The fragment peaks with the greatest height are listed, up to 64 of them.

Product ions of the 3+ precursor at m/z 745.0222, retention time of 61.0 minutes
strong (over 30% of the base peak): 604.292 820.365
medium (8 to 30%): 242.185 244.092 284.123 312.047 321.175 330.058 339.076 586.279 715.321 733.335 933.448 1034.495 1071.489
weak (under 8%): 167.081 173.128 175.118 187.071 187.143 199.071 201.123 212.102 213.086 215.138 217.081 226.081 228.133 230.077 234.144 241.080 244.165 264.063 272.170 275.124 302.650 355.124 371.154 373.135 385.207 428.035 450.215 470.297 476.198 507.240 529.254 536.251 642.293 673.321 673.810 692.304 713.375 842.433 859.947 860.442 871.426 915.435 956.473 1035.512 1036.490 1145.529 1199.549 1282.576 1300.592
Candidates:
- IKVENEENDQTLSEPGESSK (firm, 99%)
Chemical formula: C91H149N25O40
Error: +2.4 ppm
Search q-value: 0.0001
Neutral mass: 2232.045 Da
Matched peaks: y2 = 234.144, y3 = 321.175, y4 = 450.215, y5 = 507.240, y6 = 604.292, y6++ = 302.650, y7 = 733.335, y8 = 820.365, y9 = 933.448, y10 = 1034.495, b2 = 242.185, b4 = 470.297, b6 = 713.375, b8 = 956.473, b9 = 1071.489, b9++ = 536.251, b10 = 1199.549, b11 = 1300.592, y6-H2O = 586.279, y7-H2O = 715.321, y9-H2O = 915.435, y11-NH3 = 1145.529, b11-H2O = 1282.576, b11-NH3++ = 642.293, int(LS-CO) = 173.128, int(GE) = 187.071, int(TL-CO) = 187.143, int(SE-H2O) = 199.071, int(LS) = 201.123, int(TL) = 215.138, int(SE) = 217.081, int(EN-H2O) = 226.081, int(ND) = 230.077, int(EN) = 244.092, int(EPG) = 284.123, int(ENE-H2O) = 355.124, int(SEPG) = 371.154, int(ENE) = 373.135

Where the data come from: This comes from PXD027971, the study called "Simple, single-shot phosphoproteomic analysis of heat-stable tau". Organisms in this study: Macaca mulatta and Rattus norvegicus. Proteolysis: trypsin. The instrument used was Q Exactive.